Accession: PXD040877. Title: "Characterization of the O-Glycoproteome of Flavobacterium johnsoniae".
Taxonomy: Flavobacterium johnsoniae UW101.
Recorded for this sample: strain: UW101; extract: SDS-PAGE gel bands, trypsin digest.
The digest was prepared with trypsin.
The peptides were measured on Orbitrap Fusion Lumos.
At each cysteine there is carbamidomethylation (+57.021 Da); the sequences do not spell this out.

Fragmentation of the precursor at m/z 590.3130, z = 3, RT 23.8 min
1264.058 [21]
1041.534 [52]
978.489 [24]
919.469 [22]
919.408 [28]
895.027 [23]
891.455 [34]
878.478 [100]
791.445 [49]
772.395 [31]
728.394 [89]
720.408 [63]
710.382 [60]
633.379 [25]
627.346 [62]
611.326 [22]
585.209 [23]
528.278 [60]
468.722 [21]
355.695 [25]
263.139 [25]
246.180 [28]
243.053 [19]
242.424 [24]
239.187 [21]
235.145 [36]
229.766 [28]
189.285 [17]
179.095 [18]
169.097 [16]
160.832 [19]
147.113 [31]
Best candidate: KGVENVTYSASMNLKK
Posterior probability: 0.99
Formula: C76H129N21O25S
Theoretical neutral mass: 1767.9189 Da
Explained intensity: 62%
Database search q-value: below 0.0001
Source protein: Uncharacterized protein (Fjoh_0601, A5FMD1)
Protein positions: 228-243
Taxon: Flavobacterium johnsoniae
Neutral mass: 1767.917 Da
Order taken from the database: K1-N5, M12-K15
Peak labels: {"y8": 878.48, "b7": 728.39, "y6": 720.41, "b6": 627.35, "b7-H2O": 710.38, "b5": 528.28, "y9": 1041.53, "y7": 791.45, "b8": 891.46, "y1": 147.11, "y5": 633.38, "b7-H2O²⁺": 355.70, "b9": 978.49, "b2-NH3": 169.10}